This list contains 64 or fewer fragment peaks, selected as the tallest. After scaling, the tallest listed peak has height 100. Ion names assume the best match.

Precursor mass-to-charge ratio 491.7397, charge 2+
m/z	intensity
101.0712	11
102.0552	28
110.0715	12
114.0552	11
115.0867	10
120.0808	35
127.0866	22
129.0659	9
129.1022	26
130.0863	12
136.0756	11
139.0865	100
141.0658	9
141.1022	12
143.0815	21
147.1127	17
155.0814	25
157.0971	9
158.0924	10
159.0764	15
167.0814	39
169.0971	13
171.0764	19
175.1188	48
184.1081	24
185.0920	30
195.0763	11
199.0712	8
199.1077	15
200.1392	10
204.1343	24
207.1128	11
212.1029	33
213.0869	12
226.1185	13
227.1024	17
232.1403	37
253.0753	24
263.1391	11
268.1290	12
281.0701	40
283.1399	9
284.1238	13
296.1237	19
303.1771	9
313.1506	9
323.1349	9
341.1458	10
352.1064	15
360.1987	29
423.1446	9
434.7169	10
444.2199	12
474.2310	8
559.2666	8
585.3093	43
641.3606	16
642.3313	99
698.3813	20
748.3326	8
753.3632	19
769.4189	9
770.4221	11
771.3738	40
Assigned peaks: 175.1188 y1 +R, 303.1771 y2 +Q, 360.1987 y3 +G, 585.3093 y5 +PQ, 642.3313 y6 +G, 771.3738 y7 +E, 434.7169 y8++ +P, 212.1029 b2 +[+57.0215]-GP, 341.1458 b3 +E, 158.0924 y1-NH3, 753.3632 y7-H2O, 323.1349 b3-H2O, 184.1081 a2, 313.1506 a3, 283.1399 internal-GPQ, 284.1238 internal-PEG, 101.0712 immonium Q, 102.0552 immonium E
Shortlist:
  [+57.0215]-GPEGPQGQR - 70%
Observed mass: 981.465 Da

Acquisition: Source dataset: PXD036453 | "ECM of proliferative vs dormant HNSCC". The study covers Homo sapiens and Mus musculus. Recorded for this sample: strain: HEp3; material: tumor xenograft; health: head and neck squamous cell carcinoma; tumor state: dormant; extract: decellularized ECM-enriched insoluble fraction. Protein digestion was performed with trypsin. Acquisition instrument: LTQ Orbitrap Velos.